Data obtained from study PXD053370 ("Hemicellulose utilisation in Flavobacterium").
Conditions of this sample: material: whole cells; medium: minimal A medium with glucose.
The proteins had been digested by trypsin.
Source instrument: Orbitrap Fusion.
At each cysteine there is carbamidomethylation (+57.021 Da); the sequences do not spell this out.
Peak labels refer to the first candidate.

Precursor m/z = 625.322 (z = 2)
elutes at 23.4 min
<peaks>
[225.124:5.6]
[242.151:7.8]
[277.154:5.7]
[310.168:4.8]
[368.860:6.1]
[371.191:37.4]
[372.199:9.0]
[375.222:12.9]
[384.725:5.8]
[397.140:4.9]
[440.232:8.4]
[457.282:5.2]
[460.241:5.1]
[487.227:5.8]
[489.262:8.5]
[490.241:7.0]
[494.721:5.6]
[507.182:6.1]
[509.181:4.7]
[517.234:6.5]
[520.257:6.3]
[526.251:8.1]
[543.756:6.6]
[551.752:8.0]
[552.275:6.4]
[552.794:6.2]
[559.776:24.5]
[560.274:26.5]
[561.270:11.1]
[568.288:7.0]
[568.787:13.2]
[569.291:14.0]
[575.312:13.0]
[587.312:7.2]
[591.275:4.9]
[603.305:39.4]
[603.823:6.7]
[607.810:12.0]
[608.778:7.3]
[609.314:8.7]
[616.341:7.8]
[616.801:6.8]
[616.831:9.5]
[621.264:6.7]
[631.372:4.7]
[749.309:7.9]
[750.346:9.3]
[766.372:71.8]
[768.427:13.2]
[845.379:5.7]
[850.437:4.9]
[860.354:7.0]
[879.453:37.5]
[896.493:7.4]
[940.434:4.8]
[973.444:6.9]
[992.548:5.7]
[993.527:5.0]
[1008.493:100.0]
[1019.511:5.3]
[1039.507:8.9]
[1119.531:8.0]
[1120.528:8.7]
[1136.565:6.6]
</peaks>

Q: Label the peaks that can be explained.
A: y8+ 1008.493, y6+ 766.372, y5+ 603.305, y7+ 879.453, b3+ 371.191, y9-NH3++ 560.274, y9-H2O++ 559.776, y9++ iso1 569.291, y9++ 568.787, y3+ 375.222, y9-NH3+ iso1 1120.528, y4+ 489.262, y7++ 440.232, y9-NH3+ 1119.531, b2+ 242.151, b8-NH3+ 973.444, precursor-NH3++ 616.801, y9+ 1136.565, YNND internal 507.182, LY internal 277.154, b2-NH3+ 225.124

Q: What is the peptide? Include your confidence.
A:
#1 IQELYNNDLK	0.99

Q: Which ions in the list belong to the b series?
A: b2 and b3.

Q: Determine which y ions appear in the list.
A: y3, y4, y5, y6, y7, y8 and y9.

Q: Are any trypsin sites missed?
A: Zero.

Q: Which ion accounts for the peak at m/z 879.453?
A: m/z 879.453 is y7+: the last 7 residues (LYNNDLK), charge 1+.